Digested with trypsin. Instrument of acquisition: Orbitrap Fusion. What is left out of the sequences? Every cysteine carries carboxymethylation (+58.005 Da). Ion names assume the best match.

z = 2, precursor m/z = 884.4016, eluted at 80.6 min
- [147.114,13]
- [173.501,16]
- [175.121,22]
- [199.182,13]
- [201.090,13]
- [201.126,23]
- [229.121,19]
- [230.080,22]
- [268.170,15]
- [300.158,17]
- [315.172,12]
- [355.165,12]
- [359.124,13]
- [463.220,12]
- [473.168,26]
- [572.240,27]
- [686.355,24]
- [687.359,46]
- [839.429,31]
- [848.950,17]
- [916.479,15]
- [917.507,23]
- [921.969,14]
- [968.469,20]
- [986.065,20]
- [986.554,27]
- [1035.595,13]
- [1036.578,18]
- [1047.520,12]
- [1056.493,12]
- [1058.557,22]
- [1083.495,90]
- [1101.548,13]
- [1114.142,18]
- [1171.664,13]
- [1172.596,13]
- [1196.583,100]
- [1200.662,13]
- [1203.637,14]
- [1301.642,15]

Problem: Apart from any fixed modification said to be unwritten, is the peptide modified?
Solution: Yes, this peptide carries deamidation on N7.

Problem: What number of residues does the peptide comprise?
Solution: The peptide has 15 residues.

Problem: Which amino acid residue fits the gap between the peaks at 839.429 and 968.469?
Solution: Measured gap 129.040 versus residue mass 129.043: a match to glutamate (E).

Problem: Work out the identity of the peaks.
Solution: 147.114 = y1 +K; 839.429 = y7; 968.469 = y8 +E; 1083.495 = y9 +N(deam); 1196.583 = y10 +I; 230.080 = b2 +DN; 359.124 = b3 +E; 473.168 = b4 +N; 572.240 = b5 +V

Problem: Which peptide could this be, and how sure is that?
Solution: DNENVIN(deam)EFSSELEK (firm, 99%)

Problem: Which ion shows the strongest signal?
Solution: m/z 1196.583 is identified as y10, representing the last 10 residues (INEFSSELEK), charge 1+.

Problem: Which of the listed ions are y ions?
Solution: y1, y7, y8, y9 and y10.

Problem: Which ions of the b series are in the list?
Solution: b2, b3, b4 and b5.

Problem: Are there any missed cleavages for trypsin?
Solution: None were missed.